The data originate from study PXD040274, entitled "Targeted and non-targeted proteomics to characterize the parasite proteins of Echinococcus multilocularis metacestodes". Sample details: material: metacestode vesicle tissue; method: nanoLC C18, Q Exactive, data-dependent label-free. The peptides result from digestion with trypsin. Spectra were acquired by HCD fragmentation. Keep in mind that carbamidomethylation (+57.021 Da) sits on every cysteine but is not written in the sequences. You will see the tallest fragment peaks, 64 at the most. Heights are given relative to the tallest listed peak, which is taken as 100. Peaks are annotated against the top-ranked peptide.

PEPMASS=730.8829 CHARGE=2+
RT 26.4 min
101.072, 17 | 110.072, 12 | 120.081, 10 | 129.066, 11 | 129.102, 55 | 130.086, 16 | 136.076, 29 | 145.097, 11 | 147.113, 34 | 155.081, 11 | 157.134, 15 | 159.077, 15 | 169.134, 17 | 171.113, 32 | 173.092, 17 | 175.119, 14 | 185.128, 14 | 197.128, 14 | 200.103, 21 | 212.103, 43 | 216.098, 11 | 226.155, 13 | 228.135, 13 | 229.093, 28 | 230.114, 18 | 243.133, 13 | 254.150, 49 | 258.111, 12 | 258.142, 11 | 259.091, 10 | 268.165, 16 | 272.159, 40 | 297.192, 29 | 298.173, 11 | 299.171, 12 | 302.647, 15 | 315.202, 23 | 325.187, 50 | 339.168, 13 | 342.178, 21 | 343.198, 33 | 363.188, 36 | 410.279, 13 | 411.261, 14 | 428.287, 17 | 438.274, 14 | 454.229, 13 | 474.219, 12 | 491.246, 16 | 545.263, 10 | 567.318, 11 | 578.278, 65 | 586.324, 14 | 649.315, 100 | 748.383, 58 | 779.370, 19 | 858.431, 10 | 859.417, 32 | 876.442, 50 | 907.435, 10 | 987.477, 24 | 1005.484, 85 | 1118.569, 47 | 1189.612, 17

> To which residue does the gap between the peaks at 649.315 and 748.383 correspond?
gap=99.068; residue=valine (V); residue mass=99.068

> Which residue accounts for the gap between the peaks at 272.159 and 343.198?
Measured gap 71.039 versus residue mass 71.037: a match to alanine (A).

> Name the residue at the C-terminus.
K = lysine.

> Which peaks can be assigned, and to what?
147.113 y1 | 363.188 y3 | 491.246 y4 | 578.278 y5 | 649.315 y6 | 748.383 y7 | 876.442 y8 | 1005.484 y9 | 1118.569 y10 | 1189.612 y11 | 171.113 b2 | 272.159 b3 | 343.198 b4 | 129.102 y1-H2O | 130.086 y1-NH3 | 258.142 y2-H2O | 474.219 y4-NH3 | 858.431 y8-H2O | 859.417 y8-NH3 | 987.477 y9-H2O | 254.150 b3-H2O | 325.187 b4-H2O | 438.274 b5-H2O | 567.318 b6-H2O | 315.202 a4 | 145.097 int. TA-CO | 155.081 int. TA-H2O | 157.134 int. AL-CO | 159.077 int. GT | 173.092 int. TA | 185.128 int. AL | 212.103 int. GTA-H2O | 216.098 int. SQ | 228.135 int. QV | 230.114 int. GTA | 243.133 int. LE | 258.111 int. EQ | 299.171 int. QVA | 101.072 Imm-Q

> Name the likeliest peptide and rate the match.
LGTALEQVASQSEK
Est. probability: 99%